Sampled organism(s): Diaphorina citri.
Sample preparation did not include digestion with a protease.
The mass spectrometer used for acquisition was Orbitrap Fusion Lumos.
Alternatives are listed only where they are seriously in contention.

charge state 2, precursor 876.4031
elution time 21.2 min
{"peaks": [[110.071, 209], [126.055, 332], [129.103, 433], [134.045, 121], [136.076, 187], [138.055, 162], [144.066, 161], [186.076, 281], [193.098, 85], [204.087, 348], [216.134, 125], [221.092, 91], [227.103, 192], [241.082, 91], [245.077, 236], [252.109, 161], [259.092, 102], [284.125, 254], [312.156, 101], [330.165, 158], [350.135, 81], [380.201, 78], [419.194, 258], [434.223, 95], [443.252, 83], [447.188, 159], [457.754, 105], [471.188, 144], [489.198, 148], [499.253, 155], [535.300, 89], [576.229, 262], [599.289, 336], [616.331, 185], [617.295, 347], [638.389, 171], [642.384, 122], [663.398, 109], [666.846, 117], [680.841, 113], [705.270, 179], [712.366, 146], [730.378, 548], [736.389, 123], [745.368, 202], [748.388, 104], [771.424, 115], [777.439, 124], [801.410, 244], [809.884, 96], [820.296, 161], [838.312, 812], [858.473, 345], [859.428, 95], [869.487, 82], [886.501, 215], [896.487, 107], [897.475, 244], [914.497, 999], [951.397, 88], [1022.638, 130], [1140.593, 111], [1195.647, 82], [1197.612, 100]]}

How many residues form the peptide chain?
Length: 15 residues.

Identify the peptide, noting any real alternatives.
* HNKHVNALPEGYEED	firm

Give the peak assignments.
110.07,imm H
134.05,y1
136.08,imm Y
193.10,int(GY-CO)
221.09,int(GY)
227.10,int(PE)
241.08,int(EE-H2O)
245.08,y2-H2O
252.11,b2
259.09,int(EE)
284.13,int(PEG)
350.14,int(EGY)
380.20,b3
447.19,int(PEGY)
457.75,b8(2+)
499.25,b4-H2O
576.23,int(PEGYE)
616.33,b5
680.84,b12(2+)
705.27,int(PEGYEE)
712.37,b6-H2O
730.38,b6
745.37,b13(2+)
801.41,b7
809.88,b14(2+)
820.30,y7-H2O
838.31,y7
886.50,a8
896.49,b8-H2O
897.48,b8-NH3
914.50,b8
951.40,y8
1140.59,b10
1197.61,b11

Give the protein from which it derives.
Cytochrome c oxidase subunit 6A1, mitochondrial-like isoform X1 (LOC103509941, A0A1S4ECA7), residues 91 to 105 (other genes whose proteins hold it: 1).

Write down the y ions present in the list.
y1, y7 and y8.

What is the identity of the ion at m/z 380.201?
You are looking at b3 at m/z 380.201, which corresponds to the first 3 residues (HNK), charge 1+.

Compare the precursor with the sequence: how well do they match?
+0.3 ppm, based on a calculated m/z of 876.4028.